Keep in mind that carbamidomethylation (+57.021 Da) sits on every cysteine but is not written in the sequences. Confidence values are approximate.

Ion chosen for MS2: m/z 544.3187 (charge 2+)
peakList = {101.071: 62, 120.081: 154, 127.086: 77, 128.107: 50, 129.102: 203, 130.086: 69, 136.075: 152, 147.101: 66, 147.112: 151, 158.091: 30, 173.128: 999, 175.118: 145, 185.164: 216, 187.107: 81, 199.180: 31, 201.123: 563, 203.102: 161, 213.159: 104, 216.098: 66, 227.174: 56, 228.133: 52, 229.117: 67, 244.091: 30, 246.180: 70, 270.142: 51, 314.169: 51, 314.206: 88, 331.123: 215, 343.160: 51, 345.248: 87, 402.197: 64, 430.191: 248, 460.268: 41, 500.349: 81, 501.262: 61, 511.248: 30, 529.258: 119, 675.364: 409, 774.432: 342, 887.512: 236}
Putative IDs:
* SLIVSQDVVK	0.99
Molecular formula: C48H86N12O16
Calculated mass: 1086.6285 Da
Precursor error: -5.2 ppm
Cleavages seen: 6 of 9
Taxon: Homo sapiens
Precursor neutral mass: 1086.623 Da
Termini: one end was not made by the enzyme
Order not shown by the fragments: S1-L2, S5-D7
What each peak is:
| m/z | ion |
|---|---|
| 147.11 | y1 +K |
| 246.18 | y2 +V |
| 345.25 | y3 +V |
| 675.36 | y6 +SQD |
| 774.43 | y7 +V |
| 887.51 | y8 +I |
| 201.12 | b2 +SL |
| 314.21 | b3 +I |
| 129.10 | y1-H2O |
| 130.09 | y1-NH3 |
| 173.13 | a2 |
| 185.16 | int IV-CO |
| 187.11 | int VS |
| 199.18 | int LI-CO |
| 213.16 | int IV |
| 216.10 | int SQ |
| 227.17 | int LI |
| 244.09 | int QD |
| 314.17 | int DVV |
| 331.12 | int SQD |
| 343.16 | int QDV |
| 430.19 | int VSQD |
| 101.07 | immonium Q |

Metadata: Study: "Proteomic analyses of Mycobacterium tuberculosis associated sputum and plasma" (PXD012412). Species listed for the study: Mycobacterium tuberculosis and Homo sapiens. Conditions of this sample: extract: FASP tryptic digest. Peptides were produced with trypsin as the protease. The fragmentation method was HCD, and the measurements were made on Q Exactive.